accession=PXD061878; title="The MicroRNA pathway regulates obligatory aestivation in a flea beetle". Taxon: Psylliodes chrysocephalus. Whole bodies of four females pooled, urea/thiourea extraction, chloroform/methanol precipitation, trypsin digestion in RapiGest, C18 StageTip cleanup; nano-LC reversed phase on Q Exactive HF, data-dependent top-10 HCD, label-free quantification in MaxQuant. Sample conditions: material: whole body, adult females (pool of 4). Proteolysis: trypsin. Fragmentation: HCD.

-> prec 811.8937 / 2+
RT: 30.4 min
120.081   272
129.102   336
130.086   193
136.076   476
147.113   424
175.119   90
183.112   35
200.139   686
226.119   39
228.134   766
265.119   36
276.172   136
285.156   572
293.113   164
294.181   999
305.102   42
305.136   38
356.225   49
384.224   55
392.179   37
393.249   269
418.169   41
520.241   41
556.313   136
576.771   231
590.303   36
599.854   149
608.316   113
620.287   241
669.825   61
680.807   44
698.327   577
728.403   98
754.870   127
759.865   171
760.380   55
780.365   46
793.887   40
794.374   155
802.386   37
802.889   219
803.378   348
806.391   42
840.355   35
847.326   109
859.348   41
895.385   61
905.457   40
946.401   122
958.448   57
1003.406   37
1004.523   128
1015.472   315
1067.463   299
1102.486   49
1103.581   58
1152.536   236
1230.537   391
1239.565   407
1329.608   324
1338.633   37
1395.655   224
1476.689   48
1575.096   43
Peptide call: NIGVSHGDDTAYVFK
Certainty: 99%
Other possibilities: nothing close
Molecular formula: C72H107N19O24 | Bond coverage: 13 of 14 | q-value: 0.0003 | Stretches of unproven order: T10-A11
Fragment matches:
120.081   272 immonium F
129.102   336 y1-H2O
130.086   193 y1-NH3
136.076   476 immonium Y
147.113   424 y1
175.119   90 ?
183.112   35 ?
200.139   686 a2
226.119   39 ?
228.134   766 b2
265.119   36 ?
276.172   136 y2-H2O
285.156   572 b3
293.113   164 ?
294.181   999 y2
305.102   42 ?
305.136   38 ?
356.225   49 ?
384.224   55 b4
392.179   37 ?
393.249   269 y3
418.169   41 ?
520.241   41 ?
556.313   136 y4
576.771   231 y10 2+
590.303   36 b6-H2O
599.854   149 ?
608.316   113 b6
620.287   241 y11 2+
669.825   61 y12 2+
680.807   44 ?
698.327   577 y13 2+
728.403   98 y6
754.870   127 y14 2+
759.865   171 ?
760.380   55 ?
780.365   46 b8
793.887   40 ?
794.374   155 ?
802.386   37 ?
802.889   219 precursor-H2O 2+
803.378   348 precursor-NH3 2+
806.391   42 ?
840.355   35 ?
847.326   109 ?
859.348   41 ?
895.385   61 b9
905.457   40 ?
946.401   122 ?
958.448   57 y8
1003.406   37 ?
1004.523   128 ?
1015.472   315 y9
1067.463   299 ?
1102.486   49 ?
1103.581   58 ?
1152.536   236 y10
1230.537   391 b12
1239.565   407 y11
1329.608   324 b13
1338.633   37 y12
1395.655   224 y13
1476.689   48 b14
1575.096   43 ?